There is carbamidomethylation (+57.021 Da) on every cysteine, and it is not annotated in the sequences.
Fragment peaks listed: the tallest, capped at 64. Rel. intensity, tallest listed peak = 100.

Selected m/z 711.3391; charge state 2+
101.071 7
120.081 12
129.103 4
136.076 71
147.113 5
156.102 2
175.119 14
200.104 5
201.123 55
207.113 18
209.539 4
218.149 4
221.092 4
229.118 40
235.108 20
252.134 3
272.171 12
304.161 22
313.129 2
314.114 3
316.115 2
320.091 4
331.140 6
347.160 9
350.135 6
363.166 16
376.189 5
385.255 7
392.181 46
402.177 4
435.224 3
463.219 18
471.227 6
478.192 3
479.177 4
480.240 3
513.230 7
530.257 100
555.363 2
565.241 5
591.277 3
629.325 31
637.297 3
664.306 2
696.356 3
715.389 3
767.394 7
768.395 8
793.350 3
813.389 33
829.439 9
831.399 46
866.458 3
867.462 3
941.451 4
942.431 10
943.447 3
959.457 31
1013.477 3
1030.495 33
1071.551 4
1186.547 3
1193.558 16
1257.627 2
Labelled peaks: imm. Q 101.07, imm. Y 136.08, y1 175.12, internal AQ 200.10, a2 201.12, internal YA-CO 207.11, b2 229.12, internal YA 235.11, y2 304.16, internal QW(+15.99) 331.14, internal YAQ 363.17, b3 392.18, internal AQW(+15.99) 402.18, a4 435.22, b4 463.22, y7-H2O++ 471.23, y4-NH3 513.23, y4 530.26, internal YAQW(+15.99) 565.24, b5 591.28, y5 629.33, b6 793.35, y6-H2O 813.39, y6 831.40, y7-H2O 941.45, y7-NH3 942.43, y7 959.46, y8-NH3 1013.48, y8 1030.50, y9 1193.56
Proposed sequence: DIYAQW(+15.99)VPEER (confidence 0.90)
Elemental formula: C64H92N16O21 | Theoretical neutral mass: 1420.6623 Da | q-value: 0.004 | Precursor neutral mass: 1420.664 Da

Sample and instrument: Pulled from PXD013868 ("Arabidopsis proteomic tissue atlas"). Taxonomy: Arabidopsis thaliana. Sample conditions: strain: Columbia-0; genotype: wild type. Proteins were proteolysed with trypsin. Acquired on Q Exactive HF with HCD.